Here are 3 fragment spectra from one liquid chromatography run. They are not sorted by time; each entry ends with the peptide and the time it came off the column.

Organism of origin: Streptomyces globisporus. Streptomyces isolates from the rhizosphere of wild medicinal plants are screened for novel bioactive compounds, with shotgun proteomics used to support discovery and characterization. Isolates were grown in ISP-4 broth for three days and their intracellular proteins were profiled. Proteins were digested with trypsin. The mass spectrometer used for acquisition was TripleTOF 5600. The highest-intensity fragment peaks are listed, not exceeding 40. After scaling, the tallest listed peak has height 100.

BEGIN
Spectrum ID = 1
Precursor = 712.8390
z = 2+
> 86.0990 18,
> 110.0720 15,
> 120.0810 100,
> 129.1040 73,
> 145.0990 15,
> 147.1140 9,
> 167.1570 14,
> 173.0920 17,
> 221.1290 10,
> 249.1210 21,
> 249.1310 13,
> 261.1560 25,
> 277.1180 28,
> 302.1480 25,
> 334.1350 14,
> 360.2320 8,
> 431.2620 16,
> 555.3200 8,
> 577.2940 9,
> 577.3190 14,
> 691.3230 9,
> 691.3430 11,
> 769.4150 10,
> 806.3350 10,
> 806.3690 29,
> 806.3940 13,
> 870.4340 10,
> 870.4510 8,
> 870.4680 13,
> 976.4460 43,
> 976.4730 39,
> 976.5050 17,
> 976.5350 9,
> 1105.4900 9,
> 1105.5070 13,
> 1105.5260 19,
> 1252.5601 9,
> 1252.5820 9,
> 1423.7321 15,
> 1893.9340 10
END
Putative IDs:
1. ATFEGIDMEAVNK (confident)
Assigned peaks: 86.0990 (Imm-L/I), 120.0810 (Imm-F), 145.0990 (a2), 147.1140 (y1), 173.0920 (b2), 221.1290 (int TF-CO), 249.1210 (int TF), 261.1560 (y2), 277.1180 (int FE), 302.1480 (b3-H2O), 431.2620 (y4), 691.3430 (y6), 806.3690 (y7), 976.4730 (y9), 1105.5260 (y10), 1252.5820 (y11)
RT: 27.5 min

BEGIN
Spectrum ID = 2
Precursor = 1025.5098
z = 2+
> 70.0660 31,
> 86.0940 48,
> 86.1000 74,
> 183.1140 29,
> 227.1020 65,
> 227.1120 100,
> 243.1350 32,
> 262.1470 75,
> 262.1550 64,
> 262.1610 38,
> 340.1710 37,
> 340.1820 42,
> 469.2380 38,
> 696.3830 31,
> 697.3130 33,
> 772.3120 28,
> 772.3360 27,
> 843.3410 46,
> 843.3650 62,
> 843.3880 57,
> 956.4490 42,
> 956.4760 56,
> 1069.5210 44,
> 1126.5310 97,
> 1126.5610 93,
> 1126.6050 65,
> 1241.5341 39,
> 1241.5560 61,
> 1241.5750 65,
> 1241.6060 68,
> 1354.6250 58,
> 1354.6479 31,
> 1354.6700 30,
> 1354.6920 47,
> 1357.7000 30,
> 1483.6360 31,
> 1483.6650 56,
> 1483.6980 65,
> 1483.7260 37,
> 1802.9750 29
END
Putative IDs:
1. LNPELELDGILATMYDSR (confident)
Assigned peaks: 70.0660 (Imm-P), 86.0940 (Imm-L/I), 262.1470 (y2), 772.3360 (y6), 843.3650 (y7), 956.4490 (y8), 1069.5210 (y9), 1126.5610 (y10), 1241.5750 (y11), 1354.6700 (y12), 1483.6980 (y13)
RT: 51.2 min

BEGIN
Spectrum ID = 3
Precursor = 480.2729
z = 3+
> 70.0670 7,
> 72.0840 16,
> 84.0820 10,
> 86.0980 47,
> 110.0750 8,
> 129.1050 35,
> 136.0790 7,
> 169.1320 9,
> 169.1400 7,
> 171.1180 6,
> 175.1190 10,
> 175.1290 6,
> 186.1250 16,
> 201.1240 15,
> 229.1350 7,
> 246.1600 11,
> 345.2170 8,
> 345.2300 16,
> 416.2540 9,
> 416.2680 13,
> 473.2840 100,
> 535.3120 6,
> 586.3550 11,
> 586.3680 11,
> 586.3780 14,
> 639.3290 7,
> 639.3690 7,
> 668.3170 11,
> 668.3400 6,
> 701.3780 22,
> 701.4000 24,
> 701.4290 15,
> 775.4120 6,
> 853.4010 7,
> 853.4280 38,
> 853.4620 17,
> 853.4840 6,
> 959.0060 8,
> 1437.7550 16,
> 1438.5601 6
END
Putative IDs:
1. GKPVAEGVDLGAVAR (confident)
Assigned peaks: 70.0670 (Imm-P), 72.0840 (Imm-V), 84.0820 (Imm-K-NH3), 86.0980 (Imm-L/I), 175.1190 (y1), 186.1250 (b2), 229.1350 (y2-NH3), 246.1600 (y2), 345.2300 (y3), 416.2680 (y4), 473.2840 (y5), 586.3680 (y6), 701.4000 (y7), 853.4280 (b9)
RT: 21.8 min